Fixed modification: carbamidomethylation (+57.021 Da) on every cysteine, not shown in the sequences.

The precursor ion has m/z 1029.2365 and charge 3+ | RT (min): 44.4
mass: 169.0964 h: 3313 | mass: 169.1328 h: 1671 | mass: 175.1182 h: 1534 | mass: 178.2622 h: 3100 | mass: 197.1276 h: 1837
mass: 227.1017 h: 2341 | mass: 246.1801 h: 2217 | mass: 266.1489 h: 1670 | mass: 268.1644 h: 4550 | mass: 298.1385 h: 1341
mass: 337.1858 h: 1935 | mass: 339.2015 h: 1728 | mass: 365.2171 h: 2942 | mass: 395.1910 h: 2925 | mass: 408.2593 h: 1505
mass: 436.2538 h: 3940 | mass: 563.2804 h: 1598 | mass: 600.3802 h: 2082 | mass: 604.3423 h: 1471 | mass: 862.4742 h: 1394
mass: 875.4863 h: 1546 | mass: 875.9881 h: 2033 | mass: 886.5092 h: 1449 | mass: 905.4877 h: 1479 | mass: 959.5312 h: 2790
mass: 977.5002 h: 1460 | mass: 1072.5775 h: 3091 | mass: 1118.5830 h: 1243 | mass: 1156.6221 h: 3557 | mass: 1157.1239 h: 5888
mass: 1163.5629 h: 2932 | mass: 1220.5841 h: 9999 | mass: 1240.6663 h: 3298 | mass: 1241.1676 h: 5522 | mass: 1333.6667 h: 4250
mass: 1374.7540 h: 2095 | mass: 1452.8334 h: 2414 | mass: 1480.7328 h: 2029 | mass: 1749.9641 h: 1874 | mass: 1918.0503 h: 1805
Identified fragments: 246.1801 = y2 +VK, 1452.8334 = y13, 1749.9641 = y16 +PEA, 875.4863 = y16²⁺, 1918.0503 = y18 +PA, 959.5312 = y18²⁺, 1072.5775 = y20²⁺ +PE, 1156.6221 = y22²⁺ +PA, 1240.6663 = y24²⁺ +PA, 268.1644 = b3 +VAP, 339.2015 = b4 +A, 436.2538 = b5 +P, 408.2593 = a5, 266.1489 = internal PAP, 298.1385 = internal APE, 337.1858 = internal APAP, 365.2171 = internal PAPV, 395.1910 = internal PAPE, 563.2804 = internal PAPAPE, 875.9881 = y16²⁺ 13C, 1157.1239 = y22²⁺ 13C, 1241.1676 = y24²⁺ 13C
Sequences that fit:
  VAPAPVAPAPAPEPAPEAPVAEVVRVELDVK, probability 0.90
Modifications: none
Chemical formula: C141H229N35O42
Theoretical neutral mass: 3084.6859 Da
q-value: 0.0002
Stretches of unproven order: V1-P3, V6-A7, P8-A9, P10-A11, P12-E13, P14-A15, P16-A18, P19-D29, V30-K31

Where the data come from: The digest was prepared with trypsin. Tandem mass spectra were obtained on Orbitrap Fusion Lumos by means of HCD fragmentation.